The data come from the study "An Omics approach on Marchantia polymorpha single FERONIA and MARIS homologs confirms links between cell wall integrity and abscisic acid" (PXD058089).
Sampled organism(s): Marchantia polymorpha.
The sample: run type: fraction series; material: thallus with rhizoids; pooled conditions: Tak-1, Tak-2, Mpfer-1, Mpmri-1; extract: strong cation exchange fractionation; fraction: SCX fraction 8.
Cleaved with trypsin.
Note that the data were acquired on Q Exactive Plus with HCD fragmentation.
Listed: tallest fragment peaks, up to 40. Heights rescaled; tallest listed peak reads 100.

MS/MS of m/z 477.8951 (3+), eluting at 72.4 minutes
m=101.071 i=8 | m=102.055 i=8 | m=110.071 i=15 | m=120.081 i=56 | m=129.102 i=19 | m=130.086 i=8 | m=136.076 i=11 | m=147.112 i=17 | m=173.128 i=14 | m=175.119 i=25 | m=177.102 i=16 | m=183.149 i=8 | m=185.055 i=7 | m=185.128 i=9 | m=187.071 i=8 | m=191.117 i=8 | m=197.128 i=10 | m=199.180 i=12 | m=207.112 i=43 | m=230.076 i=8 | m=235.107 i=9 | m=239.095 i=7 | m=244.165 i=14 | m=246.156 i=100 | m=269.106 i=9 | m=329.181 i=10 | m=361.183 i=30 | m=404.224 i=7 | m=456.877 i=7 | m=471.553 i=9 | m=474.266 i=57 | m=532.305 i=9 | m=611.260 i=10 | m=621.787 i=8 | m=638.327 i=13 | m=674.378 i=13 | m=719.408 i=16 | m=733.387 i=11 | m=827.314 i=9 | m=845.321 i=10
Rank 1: DNMHLM(+15.99)SILDAR
Chance of being right: 0.95
Mods: oxidation on M6
Mass error: -0.8 ppm
Share of listed intensity explained: 46%
Cleavages seen: 8 of 11
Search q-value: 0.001
Observed mass: 1430.663 Da
Order not shown by the fragments: D1-N2, M3-L5
Peak labels:
y2 246.156
y4 474.266
y3 361.183
y1 175.119
imm H 110.071
y6 674.378
b5 611.260
y6-NH3 2+ 329.181
b7 845.321
internal-MH 269.106
b7-H2O 827.314
internal-DA 187.071
b2 230.076